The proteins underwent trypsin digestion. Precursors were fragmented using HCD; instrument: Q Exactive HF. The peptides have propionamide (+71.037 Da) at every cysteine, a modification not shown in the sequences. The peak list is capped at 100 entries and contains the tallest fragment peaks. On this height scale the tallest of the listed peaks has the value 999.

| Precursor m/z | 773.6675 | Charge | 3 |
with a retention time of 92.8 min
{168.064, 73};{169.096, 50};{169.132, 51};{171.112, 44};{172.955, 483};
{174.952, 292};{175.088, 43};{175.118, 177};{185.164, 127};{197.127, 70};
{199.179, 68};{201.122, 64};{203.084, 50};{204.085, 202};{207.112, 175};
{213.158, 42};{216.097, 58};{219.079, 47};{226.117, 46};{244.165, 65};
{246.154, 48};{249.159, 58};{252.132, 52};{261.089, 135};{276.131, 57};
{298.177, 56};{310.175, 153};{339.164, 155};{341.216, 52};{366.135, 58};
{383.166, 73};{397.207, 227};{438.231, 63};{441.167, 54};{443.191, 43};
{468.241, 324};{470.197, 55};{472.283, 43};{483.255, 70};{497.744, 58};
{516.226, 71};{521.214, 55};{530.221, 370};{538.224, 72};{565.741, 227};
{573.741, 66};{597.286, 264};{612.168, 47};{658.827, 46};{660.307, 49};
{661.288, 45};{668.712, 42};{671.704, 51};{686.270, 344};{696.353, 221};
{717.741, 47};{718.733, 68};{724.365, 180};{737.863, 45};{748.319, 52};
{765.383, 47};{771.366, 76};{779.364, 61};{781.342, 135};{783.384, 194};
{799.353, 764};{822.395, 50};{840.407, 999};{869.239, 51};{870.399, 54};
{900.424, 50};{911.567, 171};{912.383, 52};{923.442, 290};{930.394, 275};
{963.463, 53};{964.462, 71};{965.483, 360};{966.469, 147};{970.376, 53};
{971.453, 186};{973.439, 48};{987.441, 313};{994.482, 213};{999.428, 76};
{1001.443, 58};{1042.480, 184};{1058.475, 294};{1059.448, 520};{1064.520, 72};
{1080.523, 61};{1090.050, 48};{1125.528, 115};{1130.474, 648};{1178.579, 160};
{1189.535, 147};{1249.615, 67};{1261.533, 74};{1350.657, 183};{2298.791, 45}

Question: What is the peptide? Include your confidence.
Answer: ASSHSTDLMEAMAM[Oxidation]GSVEASYK
Reliability: fairly high
Could also be: ASSHSTDLMEAM[Oxidation]AMGSVEASYK - very low
The site of the modification is ambiguous.

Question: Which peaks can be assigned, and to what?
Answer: 175.088 is AM-CO internal, 203.084 is AM internal, 219.079 is AM[Oxidation] internal, 261.089 is ME internal, 310.175 is y2, 383.166 is b4, 397.207 is y3, 468.241 is y4, 470.197 is b5, 521.214 is b10-H2O^2, 530.221 is b10^2, 565.741 is b11^2, 597.286 is y5, 686.270 is b7, 696.353 is y6, 781.342 is b8-H2O, 783.384 is y7, 799.353 is b8, 822.395 is y8-H2O, 840.407 is y8, 912.383 is b9-H2O, 923.442 is y9-CH4SO, 930.394 is b9, 987.441 is y9, 994.482 is y10-CH4SO, 1058.475 is y10, 1130.474 is b11

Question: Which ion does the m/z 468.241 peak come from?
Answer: m/z 468.241 is identified as y4, representing the last 4 residues (ASYK), charge 1+.

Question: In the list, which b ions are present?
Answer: b4, b5, b7, b8, b9, b10 and b11.